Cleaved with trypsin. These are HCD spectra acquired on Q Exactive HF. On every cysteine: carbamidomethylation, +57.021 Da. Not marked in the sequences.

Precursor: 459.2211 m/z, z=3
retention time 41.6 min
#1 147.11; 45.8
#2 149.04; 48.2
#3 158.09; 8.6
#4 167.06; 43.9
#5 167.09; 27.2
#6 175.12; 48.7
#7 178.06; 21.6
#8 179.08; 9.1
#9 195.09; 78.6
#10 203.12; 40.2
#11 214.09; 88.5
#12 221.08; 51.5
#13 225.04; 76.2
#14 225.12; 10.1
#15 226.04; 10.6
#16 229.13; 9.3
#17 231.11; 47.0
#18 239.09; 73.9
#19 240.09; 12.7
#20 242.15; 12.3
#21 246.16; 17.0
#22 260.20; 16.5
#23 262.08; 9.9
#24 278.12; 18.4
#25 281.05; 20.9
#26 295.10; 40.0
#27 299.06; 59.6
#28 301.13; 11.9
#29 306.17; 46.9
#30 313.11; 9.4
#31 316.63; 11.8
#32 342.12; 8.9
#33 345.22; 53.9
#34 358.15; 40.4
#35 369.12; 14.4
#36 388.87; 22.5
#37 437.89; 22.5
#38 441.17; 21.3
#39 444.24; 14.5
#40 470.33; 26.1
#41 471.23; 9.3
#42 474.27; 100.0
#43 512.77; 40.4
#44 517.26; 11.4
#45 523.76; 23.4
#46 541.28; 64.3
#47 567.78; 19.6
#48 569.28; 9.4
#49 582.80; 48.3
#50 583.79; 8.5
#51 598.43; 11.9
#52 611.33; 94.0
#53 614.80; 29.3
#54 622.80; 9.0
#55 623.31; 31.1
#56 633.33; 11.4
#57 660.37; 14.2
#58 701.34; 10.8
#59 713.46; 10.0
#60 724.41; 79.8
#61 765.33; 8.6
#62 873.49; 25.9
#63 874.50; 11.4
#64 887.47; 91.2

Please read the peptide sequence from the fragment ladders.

Given a precursor m/z of 459.2211 and a charge of 3+, the neutral mass equals 1374.641 Da.

y ions read from the C-terminal end; the starting point is water plus a proton (19.018):
y1 175.12: +156.10 = R
y2 246.16: +71.04 = A
y3 345.22: +99.06 = V
y4 474.27: +129.05 = E
y5 611.33: +137.06 = H
y6 724.41: +113.08 = L/I
y7 887.47: +163.06 = Y
Gap from the last y ion to MH+: 488.18 = a gap that this step does not resolve

Reading, N- to C-terminus: <488.18>YLHEVAR (unresolved stretches are given as masses). L is written for L/I.

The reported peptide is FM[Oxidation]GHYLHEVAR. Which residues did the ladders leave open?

FM[Oxidation]GH weighs 488.184, for the gap of 488.18.
Total: 1374.650 Da calculated, 1374.641 Da from the precursor.

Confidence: strong, 90%
Assignments:
m/z 158.09: y1-NH3
m/z 175.12: y1
m/z 229.13: y2-NH3
m/z 231.11: b2-CH4SO
m/z 246.16: y2
m/z 306.17: y5++
m/z 342.12: int(M[Oxidation]GH)
m/z 345.22: y3
m/z 358.15: int(GHY)
m/z 437.89: precursor-CH4SO+++
m/z 444.24: y7++
m/z 474.27: y4
m/z 512.77: y8++
m/z 541.28: y9++
m/z 582.80: y10-CH4SO++
m/z 611.33: y5
m/z 614.80: y10++
m/z 701.34: b6-CH4SO
m/z 724.41: y6
m/z 765.33: b6
m/z 887.47: y7